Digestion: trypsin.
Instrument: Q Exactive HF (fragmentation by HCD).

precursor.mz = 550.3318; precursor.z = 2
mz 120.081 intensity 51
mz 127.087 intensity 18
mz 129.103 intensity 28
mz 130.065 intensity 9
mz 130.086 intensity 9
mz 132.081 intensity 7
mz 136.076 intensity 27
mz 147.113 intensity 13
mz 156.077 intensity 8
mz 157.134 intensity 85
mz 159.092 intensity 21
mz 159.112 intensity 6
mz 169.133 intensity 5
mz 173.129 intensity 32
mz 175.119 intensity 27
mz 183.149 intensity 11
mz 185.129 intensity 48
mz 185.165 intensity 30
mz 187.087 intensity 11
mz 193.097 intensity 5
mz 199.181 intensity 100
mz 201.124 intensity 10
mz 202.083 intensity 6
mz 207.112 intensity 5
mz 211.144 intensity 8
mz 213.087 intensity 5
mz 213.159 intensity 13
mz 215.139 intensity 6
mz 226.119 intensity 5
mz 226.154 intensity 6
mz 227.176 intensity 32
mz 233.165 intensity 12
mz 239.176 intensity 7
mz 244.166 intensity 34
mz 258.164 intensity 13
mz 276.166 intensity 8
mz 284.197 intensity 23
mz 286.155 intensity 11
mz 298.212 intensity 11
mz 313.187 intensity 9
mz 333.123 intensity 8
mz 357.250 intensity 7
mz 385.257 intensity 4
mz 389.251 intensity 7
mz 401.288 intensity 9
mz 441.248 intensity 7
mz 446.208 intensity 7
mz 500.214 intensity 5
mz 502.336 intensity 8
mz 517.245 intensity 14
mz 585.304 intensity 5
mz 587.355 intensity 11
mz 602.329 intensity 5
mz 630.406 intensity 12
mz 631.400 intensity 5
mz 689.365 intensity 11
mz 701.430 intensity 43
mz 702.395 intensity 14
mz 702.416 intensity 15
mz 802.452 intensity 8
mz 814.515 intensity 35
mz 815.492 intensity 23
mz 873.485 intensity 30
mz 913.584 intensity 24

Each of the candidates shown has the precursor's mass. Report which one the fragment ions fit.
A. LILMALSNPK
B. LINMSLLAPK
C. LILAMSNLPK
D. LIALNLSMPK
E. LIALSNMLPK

Selected: E, LIALSNMLPK. Per candidate, the matched b and y ions number 4 for A, 4 for B, 6 for C, 7 for D and 9 for E.

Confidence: confident, 99%
Peak identities:
129.103 → y1-H2O
130.086 → y1-NH3
147.113 → y1
199.181 → a2
226.154 → y2-H2O
227.176 → b2
244.166 → y2
298.212 → b3
333.123 → internal SNM
357.250 → y3
446.208 → internal LSNM
585.304 → y5-NH3
602.329 → y5
689.365 → y6
802.452 → y7
873.485 → y8